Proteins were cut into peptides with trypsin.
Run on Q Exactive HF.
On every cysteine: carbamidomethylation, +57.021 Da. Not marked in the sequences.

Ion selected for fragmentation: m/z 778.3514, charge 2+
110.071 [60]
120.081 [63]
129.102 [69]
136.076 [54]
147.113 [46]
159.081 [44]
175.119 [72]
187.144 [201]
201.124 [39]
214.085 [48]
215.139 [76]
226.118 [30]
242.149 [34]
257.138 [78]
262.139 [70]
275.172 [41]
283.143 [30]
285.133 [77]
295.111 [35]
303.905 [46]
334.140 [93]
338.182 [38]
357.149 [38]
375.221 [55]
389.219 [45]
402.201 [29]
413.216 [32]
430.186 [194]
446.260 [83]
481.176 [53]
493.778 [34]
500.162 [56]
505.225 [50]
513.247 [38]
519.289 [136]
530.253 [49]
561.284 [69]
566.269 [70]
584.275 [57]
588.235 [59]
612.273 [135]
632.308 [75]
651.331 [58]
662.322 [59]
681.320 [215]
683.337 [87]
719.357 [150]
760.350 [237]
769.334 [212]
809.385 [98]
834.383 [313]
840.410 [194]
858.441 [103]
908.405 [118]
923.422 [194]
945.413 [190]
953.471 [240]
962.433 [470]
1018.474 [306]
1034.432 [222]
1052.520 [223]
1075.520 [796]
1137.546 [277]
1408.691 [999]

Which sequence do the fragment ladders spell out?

The precursor appears at m/z 778.3514 with charge 2+; its neutral mass is 1554.688 Da.

In the y series, reading runs from the C-terminus and begins at water plus a proton (19.018):
y1 147.113: +128.095 = K
y2 262.139: +115.026 = D
y3 375.221: +113.082 = L/I
y4 446.260: +71.039 = A
y5 561.284: +115.024 = D
y7 719.357: +158.073 = a gap that may be A + S, or G + T (this step gives no order)
y8 834.383: +115.026 = D
y9 962.433: +128.050 = Q
y10 1075.520: +113.087 = L/I
How far from the last y ion to MH+? 480.18 = residues left unassigned

From the N-terminus, the b series, with one proton (1.007) as its origin:
b(n) 334.140: +333.133 = a gap that may be F + W, or M(+15.99) + W (this step gives no order)
b(n) 481.176: +147.036 = M(+15.99)

Reading, N- to C-terminus: <333.133>M[+15.9949]LQD<158.073>DALDK (unresolved stretches are given as masses). Read L as L or I.

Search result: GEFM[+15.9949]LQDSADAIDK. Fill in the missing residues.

Gap 333.133 -> GEF (333.132)
Gap 158.073 -> SA (158.069)
Peptide mass: 1554.687 Da (calculated).

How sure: confident, 99%
Annotated peaks: y1 at 147.113; y2 at 262.139; y3 at 375.221; y4 at 446.260; y5 at 561.284; y7 at 719.357; y8 at 834.383; y9 at 962.433; y10 at 1075.520; b3 at 334.140; b4 at 481.176; y1-H2O at 129.102; y9-NH3 at 945.413; parent-H2O(2+) at 769.334; immonium F at 120.081